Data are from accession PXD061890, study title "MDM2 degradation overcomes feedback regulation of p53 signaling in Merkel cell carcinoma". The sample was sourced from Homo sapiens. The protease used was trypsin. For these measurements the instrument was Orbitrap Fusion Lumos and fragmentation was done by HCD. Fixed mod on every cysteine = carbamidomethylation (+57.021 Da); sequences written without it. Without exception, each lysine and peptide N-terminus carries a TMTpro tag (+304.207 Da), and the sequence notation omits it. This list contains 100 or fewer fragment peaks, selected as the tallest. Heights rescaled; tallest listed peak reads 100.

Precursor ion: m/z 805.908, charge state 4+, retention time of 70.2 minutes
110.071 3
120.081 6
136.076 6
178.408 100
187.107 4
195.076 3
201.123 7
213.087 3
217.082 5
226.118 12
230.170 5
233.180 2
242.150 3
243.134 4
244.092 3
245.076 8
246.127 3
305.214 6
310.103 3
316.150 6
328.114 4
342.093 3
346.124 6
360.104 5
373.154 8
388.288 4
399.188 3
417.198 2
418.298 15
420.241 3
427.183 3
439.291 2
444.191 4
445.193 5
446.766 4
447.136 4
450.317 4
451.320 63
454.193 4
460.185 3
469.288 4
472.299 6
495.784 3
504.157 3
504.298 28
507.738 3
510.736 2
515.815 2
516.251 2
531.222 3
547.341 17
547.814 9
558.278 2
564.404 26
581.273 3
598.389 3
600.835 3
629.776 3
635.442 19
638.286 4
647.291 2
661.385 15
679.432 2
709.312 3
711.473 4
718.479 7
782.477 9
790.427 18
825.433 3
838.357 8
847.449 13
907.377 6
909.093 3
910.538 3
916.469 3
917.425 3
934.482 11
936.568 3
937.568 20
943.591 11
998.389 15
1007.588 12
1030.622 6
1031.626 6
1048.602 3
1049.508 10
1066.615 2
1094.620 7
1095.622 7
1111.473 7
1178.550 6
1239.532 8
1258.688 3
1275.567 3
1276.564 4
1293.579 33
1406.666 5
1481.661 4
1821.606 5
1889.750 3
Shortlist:
#1 LENEGSDEDIETDVLYSPQM(ox)ALK (prob. 0.99)
Formula: C126[13C]14H224N28[15N]4O51S
Matched intensity: 60%
Backbone bonds with an ion: 17 of 22
Order not shown by the fragments: E11-Y16
Explained peaks: 136.076 (imm(Y)), 217.082 (internal-TD), 226.118 (internal-PQ), 243.134 (internal-IE), 244.092 (internal-EN), 245.076 (internal-DE), 305.214 (whole tag), 316.150 (internal-TDV), 328.114 (internal-ETD-H2O), 342.093 (internal-DED-H2O), 346.124 (internal-ETD), 360.104 (internal-DED), 373.154 (internal-PQM(ox)), 418.298 (b1), 444.191 (internal-PQM(ox)A), 445.193 (internal-ETDV), 447.136 (internal-SDED), 451.320 (y1), 460.185 (internal-SPQM(ox)), 472.299 (y6-CH4SO²⁺), 495.784 (y6-NH3²⁺), 504.298 (y6²⁺), 515.815 (y7-CH4SO²⁺), 547.341 (b2), 547.814 (y7²⁺), 564.404 (y2), 635.442 (y3), 661.385 (b3), 718.479 (y4-CH4SO), 782.477 (y4), 790.427 (b4), 847.449 (b5), 910.538 (y5), 916.469 (b6-H2O), 934.482 (b6), 943.591 (y6-CH4SO), 1007.588 (y6), 1030.622 (y7-CH4SO), 1031.626 (y7-CH4SO 13C), 1049.508 (b7), 1094.620 (y7), 1095.622 (y7 13C), 1178.550 (b8), 1275.567 (b9-H2O), 1276.564 (b9-H2O 13C), 1293.579 (b9), 1406.666 (b10)